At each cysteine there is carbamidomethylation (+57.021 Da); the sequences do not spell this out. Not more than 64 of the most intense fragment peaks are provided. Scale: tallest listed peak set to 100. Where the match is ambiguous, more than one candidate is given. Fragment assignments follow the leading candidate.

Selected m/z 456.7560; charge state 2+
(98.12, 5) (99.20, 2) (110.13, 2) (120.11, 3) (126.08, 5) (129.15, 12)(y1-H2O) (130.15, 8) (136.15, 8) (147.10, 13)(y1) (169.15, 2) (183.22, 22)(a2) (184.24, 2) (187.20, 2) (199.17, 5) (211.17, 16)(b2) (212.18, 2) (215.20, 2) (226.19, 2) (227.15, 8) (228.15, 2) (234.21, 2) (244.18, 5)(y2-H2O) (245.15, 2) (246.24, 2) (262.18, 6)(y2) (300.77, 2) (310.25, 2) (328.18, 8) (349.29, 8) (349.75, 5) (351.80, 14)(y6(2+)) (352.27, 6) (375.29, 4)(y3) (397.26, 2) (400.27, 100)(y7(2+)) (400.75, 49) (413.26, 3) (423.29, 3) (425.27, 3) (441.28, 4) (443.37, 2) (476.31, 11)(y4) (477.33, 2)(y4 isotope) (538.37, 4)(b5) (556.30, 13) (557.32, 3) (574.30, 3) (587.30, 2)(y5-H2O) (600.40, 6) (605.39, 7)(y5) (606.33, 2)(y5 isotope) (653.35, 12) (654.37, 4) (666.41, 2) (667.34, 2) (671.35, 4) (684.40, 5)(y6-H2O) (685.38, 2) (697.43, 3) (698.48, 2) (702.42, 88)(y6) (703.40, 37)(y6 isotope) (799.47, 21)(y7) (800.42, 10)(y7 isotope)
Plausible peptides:
1) IPPETLDK [firm]
Mods: none; Error: +1.1 ppm; Intensity explained: 64%; Cleavages seen: 7 of 7; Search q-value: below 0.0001; Residues whose order the peaks leave open: none

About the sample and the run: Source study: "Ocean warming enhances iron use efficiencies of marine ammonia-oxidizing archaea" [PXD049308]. Source species: Nitrosopumilus maritimus SCM1. Sample conditions: strain: SCM1; material: whole cells; medium: trace metal clean medium with 1 mM ammonia. Digested with trypsin. Measurements were performed with Orbitrap Fusion as the instrument. Low-resolution MS/MS; allow 0.5 m/z on fragment masses.